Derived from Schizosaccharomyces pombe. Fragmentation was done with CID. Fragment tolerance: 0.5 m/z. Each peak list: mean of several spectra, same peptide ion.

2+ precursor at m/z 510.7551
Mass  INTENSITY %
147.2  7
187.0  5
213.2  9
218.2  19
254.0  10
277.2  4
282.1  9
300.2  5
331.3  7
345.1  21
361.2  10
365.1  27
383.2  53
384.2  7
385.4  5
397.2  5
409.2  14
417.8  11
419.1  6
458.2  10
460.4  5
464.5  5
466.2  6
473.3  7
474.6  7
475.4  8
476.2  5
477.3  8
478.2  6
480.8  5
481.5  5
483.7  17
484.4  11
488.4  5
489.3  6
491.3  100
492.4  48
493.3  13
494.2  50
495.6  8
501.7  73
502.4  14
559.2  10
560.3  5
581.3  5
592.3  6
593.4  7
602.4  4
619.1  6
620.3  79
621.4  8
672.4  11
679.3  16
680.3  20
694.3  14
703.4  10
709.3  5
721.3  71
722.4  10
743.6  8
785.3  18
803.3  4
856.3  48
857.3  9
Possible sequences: {"EGITEC[Carbamidomethyl]LAK": "firm, 99%"}
Mods: carbamidomethylation on C6 | Calculated mass: 1019.4957 Da | Explained intensity: 57% | From protein: Putative D-lactate dehydrogenase C713.03, mitochondrial (SPBC713.03, Q9C1X2) | Residues: 385-393 | Species: Schizosaccharomyces pombe | Residues the ladder does not order: E1-G2
Identified fragments: 147.2 [y(1)], 187.0 [b(2)], 218.2 [y(2)], 282.1 [b(3)-H2O], 300.2 [b(3)], 331.3 [y(3)], 361.2 [y(6)^2], 383.2 [b(4)-H2O], 384.2 [b(4)-H2O+i], 417.8 [y(7)^2], 473.3 [y(4)-H2O], 491.3 [y(4)], 501.7 [precursor-H2O^2], 602.4 [y(5)-H2O], 620.3 [y(5)], 621.4 [y(5)+i], 672.4 [b(6)-H2O], 703.4 [y(6)-H2O], 721.3 [y(6)], 722.4 [y(6)+i], 785.3 [b(7)-H2O], 803.3 [b(7)], 856.3 [b(8)-H2O], 857.3 [b(8)-H2O+i]